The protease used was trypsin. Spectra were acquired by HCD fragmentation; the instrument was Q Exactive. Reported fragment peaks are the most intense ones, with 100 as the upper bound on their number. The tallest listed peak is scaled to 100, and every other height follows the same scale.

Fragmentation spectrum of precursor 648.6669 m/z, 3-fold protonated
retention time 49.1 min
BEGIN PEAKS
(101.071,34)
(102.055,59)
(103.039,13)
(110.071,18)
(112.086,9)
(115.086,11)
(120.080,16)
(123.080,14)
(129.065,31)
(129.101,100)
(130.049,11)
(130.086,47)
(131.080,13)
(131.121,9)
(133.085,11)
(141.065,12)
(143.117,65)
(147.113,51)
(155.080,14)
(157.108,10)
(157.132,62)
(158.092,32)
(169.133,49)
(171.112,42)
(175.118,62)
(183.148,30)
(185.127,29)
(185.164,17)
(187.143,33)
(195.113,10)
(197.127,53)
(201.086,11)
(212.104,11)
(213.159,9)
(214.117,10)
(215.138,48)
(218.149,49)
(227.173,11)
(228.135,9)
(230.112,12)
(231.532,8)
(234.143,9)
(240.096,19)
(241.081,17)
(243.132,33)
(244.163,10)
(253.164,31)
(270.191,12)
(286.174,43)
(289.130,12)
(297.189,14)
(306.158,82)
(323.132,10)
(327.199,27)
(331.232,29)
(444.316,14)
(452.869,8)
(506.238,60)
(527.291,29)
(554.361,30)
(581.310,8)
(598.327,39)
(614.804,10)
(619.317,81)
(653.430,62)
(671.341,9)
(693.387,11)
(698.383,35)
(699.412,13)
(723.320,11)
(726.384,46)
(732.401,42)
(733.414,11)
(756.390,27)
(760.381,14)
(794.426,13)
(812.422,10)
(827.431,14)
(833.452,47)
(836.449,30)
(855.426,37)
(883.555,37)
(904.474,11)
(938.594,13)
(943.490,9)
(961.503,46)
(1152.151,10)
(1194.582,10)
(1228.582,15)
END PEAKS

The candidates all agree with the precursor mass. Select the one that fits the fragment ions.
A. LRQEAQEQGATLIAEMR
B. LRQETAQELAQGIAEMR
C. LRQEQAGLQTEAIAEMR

Select A (LRQEAQEQGATLIAEMR). How many b and y ions does each candidate match? 12 for A, 7 for B and 8 for C.

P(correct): 0.99
Fragment matches: 101.071 is imm. Q; 102.055 is imm. E; 112.086 is imm. R-NH3; 157.108 is y1-H2O; 158.092 is y1-NH3; 175.118 is y1; 212.104 is GAT-H2O internal; 230.112 is GAT internal; 253.164 is b2-NH3; 270.191 is b2; 286.174 is ATL internal; 289.130 is y2-NH3; 306.158 is y2; 506.238 is y4; 527.291 is b4; 598.327 is b5; 619.317 is y5; 726.384 is b6; 732.401 is y6; 827.431 is a7; 833.452 is y7; 855.426 is b7; 943.490 is y9-H2O; 961.503 is y9; 1194.582 is b11-H2O